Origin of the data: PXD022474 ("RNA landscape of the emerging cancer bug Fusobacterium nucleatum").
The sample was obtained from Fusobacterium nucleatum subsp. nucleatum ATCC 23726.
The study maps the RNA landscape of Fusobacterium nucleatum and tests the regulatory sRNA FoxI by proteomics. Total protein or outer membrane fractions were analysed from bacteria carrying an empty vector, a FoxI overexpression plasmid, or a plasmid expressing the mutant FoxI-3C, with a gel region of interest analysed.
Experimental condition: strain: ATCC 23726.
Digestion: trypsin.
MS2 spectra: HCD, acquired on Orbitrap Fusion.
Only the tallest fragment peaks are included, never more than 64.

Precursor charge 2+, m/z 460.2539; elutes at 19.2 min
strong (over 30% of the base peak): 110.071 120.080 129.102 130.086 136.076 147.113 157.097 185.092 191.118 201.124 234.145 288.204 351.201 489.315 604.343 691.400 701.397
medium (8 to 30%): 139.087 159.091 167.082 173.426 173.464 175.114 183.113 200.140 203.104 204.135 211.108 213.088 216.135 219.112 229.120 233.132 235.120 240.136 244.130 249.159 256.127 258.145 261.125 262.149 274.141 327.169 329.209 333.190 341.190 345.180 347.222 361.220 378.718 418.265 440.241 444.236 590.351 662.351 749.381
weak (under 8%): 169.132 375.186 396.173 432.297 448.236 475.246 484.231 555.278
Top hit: AFPDKVSR, strong, 95%
Bonds covered: 5 of 7; Organism: Fusobacterium nucleatum; Precursor neutral mass: 918.493 Da
Peaks accounted for: imm F (120.080) | a2 (191.118) | b2 (219.112) | y2 (262.149) | y6++ (351.201) | y3 (361.220) | y4 (489.315) | y5 (604.343) | y6 (701.397)